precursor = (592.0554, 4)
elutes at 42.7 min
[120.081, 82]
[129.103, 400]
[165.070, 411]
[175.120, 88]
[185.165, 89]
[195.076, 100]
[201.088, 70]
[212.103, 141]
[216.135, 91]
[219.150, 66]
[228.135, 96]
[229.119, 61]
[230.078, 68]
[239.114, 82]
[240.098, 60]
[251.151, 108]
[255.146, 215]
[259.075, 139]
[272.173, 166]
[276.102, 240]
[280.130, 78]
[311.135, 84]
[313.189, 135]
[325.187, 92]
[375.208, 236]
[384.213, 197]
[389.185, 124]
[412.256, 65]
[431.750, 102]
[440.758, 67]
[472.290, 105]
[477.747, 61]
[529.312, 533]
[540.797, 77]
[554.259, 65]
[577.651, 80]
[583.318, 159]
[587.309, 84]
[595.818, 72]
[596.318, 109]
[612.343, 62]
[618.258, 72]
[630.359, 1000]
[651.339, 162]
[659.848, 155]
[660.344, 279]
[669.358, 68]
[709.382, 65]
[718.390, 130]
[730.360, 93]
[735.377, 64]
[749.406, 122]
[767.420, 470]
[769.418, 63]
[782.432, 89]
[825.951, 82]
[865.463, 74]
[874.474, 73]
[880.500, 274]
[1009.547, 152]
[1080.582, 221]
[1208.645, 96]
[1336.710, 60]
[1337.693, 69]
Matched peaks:
y1	175.12
y2	272.17
y4	472.29
y5	529.31
y6	630.36
y7	767.42
y7(2+)	384.21
y8	880.50
y8(2+)	440.76
y9	1009.55
y10	1080.58
y10(2+)	540.80
y11	1208.65
y12	1336.71
y13(2+)	718.39
y14(2+)	782.43
y15(2+)	825.95
y16(2+)	874.47
y16(3+)	583.32
b2	276.10
b3	389.19
b5	618.26
y2-17	255.15
y4-17(2+)	228.14
y6-18	612.34
y7-18	749.41
y7-18(2+)	375.21
y8-18(2+)	431.75
y11-18(2+)	595.82
y11-17(2+)	596.32
y12-18(2+)	659.85
y12-17(2+)	660.34
y13-18(2+)	709.38
b2-64	212.10
b2-17	259.08
b3-64	325.19
b5-64	554.26
AE internal	201.09
SK internal	216.14
LD internal	229.12
DN internal	230.08
HT internal	239.11
LH internal	251.15
PSK internal	313.19
PSKV internal	412.26
Leading candidate: M[Oxidation]QLDNPSKVQQAELHTGSLPR 99%
Molecular formula: C99H165N31O34S
Theoretical neutral mass: 2364.1856 Da
Precursor mass error: +2.9 ppm
Backbone bonds with an ion: 17 of 20
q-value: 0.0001
Protein match: Acetyl-CoA carboxylase 1 (ACACA, Q13085)
Location: 818-838
Measured neutral mass: 2364.192 Da
Order taken from the database: M1-Q2, D4-N5, S18-L19

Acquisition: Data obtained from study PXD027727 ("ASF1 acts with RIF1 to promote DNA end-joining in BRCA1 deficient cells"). The sample was taken from Homo sapiens. Sample conditions: strain: HEK293T; material: cells; genotype: SFB tag knock-in at endogenous RIF1 N-terminus; treatment: bait: SFB-RIF1; extract: soluble fraction, tandem affinity purification. The peptides come from proteins digested with trypsin. Fragment spectra were generated by HCD and measured on Q Exactive HF.